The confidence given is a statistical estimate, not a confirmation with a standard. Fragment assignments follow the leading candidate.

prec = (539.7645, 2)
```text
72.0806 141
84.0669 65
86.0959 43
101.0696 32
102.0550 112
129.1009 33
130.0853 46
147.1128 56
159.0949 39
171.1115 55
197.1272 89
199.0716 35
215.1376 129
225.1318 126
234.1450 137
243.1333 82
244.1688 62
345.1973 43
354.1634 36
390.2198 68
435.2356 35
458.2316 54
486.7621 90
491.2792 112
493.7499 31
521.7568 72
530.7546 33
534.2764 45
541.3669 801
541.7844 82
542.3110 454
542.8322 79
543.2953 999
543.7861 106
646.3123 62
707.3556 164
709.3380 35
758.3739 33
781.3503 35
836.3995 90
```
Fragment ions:
y1	147.1128
y2	234.1450
y5	491.2792
y7	707.3556
y8	836.3995
b2	243.1333
y1-18	129.1009
y1-17	130.0853
b3-18	354.1634
a1	102.0550
a2	215.1376
Imm-V	72.0806
Imm-L/I	86.0959
First choice: ELESETGVSK
ID confidence: firm, 99%
Modified residues: none
Explained intensity: 24%
Bonds covered: 5 of 9
Protein: Transmembrane protein (MEALZ_3950, G4T0K2)
Residues: 208-217
Organism: Methylotuvimicrobium alcaliphilum
Neutral mass: 1077.514 Da
Residues the ladder does not order: E1-L2, S4-E5, T6-V8

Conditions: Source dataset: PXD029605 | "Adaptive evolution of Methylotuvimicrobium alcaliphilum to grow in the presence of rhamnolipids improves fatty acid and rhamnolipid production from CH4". The sample originates from Methylotuvimicrobium alcaliphilum 20Z. Experimental condition: material: cells; medium: Pi medium with methane. The enzyme used for digestion was trypsin. The mass spectrometer used for acquisition was 6550 iFunnel Q-TOF LC/MS.